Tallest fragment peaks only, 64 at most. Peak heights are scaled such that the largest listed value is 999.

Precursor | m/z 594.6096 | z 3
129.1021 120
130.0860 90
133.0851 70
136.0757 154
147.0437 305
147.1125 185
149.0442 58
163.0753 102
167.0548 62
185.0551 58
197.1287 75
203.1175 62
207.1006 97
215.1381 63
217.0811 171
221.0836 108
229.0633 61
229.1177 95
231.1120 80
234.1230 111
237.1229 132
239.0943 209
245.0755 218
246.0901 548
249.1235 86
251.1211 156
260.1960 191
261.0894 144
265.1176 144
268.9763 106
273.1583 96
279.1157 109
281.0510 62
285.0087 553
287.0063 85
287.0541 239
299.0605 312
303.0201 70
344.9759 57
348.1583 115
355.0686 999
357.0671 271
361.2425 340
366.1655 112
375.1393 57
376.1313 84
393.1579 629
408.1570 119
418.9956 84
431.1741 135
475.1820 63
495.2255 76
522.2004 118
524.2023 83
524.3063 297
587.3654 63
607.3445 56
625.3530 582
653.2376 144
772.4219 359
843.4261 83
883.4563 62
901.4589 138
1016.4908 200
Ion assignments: y1-H2O (129.1021), y1-NH3 (130.0860), Y immonium (136.0757), y1 (147.1125), b2-NH3 (229.0633), b2 (246.0901), y2 (260.1960), y3 (361.2425), int(TYT) (366.1655), b3-NH3 (376.1313), b3 (393.1579), int(FME) (408.1570), int(NFME) (522.2004), b4 (524.2023), y4 (524.3063), y5-H2O (607.3445), y5 (625.3530), b5 (653.2376), y6 (772.4219), y7-H2O (883.4563), y7 (901.4589), y8 (1016.4908)
Peptide call: MNFMEIDEFTYTLK
How sure: confident, 99%
Modified residues: none
Calculated mass: 1780.8052 Da
Share of listed intensity explained: 43%
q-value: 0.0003
Protein's organism: Drosophila melanogaster
Measured neutral mass: 1780.807 Da
Stretches of unproven order: M1-N2

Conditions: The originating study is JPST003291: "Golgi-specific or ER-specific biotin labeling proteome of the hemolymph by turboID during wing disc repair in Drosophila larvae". The sample analysed here came from Drosophila melanogaster. Recorded for this sample: material: larval hemolymph; genotype: fat body Mgat2-V5-TurboID (Golgi-targeted); treatment: wing disc ablation. Enzymatic digestion was performed using trypsin. The fragmentation method was HCD, and the measurements were made on Q Exactive.